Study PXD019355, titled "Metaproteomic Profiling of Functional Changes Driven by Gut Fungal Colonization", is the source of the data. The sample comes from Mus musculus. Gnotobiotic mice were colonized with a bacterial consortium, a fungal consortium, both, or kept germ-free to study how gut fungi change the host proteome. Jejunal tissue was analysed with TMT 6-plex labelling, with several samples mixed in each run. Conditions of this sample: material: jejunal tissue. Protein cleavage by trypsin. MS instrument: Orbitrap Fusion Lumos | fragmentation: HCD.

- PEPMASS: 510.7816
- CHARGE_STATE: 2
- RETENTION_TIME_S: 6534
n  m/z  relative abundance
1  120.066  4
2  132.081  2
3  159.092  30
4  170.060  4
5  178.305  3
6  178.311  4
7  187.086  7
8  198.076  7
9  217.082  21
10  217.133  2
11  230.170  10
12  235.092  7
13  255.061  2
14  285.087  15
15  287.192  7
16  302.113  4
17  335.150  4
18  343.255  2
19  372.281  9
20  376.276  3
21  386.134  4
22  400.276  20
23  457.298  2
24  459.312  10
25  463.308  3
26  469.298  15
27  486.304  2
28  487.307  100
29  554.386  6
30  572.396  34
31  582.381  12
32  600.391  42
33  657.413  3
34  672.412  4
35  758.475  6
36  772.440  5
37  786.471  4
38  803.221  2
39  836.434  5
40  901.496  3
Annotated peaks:
487.31: b3
600.39: b4
572.40: a4
159.09: imm. W
217.08: y2-H2O
400.28: b2
469.30: b3-H2O
582.38: b4-H2O
459.31: a3
230.17: cleaved tag
372.28: a2
287.19: b1
235.09: y2
758.48: a5
302.11: internal WD
120.07: y1
786.47: b5
901.50: b6
Putative IDs:
1) [+229.1629]-GLSIWDT	99%
Mods: a TMT 6/10/11-plex tag on the N-terminus
Theoretical neutral mass: 1019.5491 Da
Error: -0.4 ppm
Intensity explained: 79%
Bond coverage: 6 of 6
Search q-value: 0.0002